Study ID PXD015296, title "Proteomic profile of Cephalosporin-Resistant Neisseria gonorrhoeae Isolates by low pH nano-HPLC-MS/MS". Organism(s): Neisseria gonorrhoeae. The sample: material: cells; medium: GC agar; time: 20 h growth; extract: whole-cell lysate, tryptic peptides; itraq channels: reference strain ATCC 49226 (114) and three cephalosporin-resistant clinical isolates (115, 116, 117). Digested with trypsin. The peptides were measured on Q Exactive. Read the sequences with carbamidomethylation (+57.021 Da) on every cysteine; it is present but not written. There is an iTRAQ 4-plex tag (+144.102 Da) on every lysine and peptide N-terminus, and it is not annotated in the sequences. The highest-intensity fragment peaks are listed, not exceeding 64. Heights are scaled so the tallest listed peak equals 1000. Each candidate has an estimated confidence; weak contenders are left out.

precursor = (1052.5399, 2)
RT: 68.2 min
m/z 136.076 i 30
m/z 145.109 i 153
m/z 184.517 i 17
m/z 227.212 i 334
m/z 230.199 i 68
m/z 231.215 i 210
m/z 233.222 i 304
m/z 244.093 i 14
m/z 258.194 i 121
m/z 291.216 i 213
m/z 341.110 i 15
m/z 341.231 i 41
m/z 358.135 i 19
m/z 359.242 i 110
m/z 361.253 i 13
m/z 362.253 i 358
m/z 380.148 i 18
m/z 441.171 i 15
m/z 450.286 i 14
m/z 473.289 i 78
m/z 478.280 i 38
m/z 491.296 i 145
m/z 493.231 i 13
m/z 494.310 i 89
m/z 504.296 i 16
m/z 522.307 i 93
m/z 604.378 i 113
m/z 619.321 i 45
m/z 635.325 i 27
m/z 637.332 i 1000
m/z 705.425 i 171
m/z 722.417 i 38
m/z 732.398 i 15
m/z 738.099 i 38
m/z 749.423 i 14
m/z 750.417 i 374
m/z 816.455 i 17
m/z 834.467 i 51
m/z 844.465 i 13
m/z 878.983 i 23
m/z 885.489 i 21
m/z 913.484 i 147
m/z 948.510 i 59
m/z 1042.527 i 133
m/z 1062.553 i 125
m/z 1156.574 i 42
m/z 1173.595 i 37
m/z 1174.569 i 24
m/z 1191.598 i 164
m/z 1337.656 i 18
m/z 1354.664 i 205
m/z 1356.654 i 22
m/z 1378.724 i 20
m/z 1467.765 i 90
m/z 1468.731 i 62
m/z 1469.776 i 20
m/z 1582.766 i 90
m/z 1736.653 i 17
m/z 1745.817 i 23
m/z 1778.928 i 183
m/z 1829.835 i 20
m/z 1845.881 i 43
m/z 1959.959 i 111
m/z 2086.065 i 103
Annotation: 136.08 = immonium Y, 145.11 = intact tag, 230.20 = a1, 244.09 = int(EN), 258.19 = b1, 291.22 = y1, 341.23 = b2-H2O, 358.14 = int(ENN), 359.24 = b2, 362.25 = y2, 380.15 = int(TYD), 473.29 = y3-H2O, 491.30 = y3, 493.23 = int(TYDL), 494.31 = a3, 504.30 = b3-H2O, 522.31 = b3, 604.38 = y4, 619.32 = b4-H2O, 637.33 = b4, 705.43 = y5, 722.42 = a5, 732.40 = b5-H2O, 750.42 = b5, 816.46 = y6-H2O, 834.47 = y6, 885.49 = a6, 913.48 = b6, 948.51 = y7, 1042.53 = b7, 1062.55 = y8, 1156.57 = b8, 1173.60 = y9-H2O, 1174.57 = y9-NH3, 1191.60 = y9, 1337.66 = y10-NH3, 1354.66 = y10, 1467.77 = y11, 1582.77 = y12, 1745.82 = y13, 1829.84 = y14-NH3
Proposed sequence: LTYDLYENNETLEAK
Certainty: high, 99%
Mods: only the fixed ones
Molecular formula: C88[13C]6H146N20[15N]2O32
Calculated monoisotopic mass: 2103.0616 Da
Error: +1.8 ppm
Share of listed intensity explained: 74%
Backbone bonds with an ion: 14 of 14
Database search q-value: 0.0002
Residues the ladder does not order: none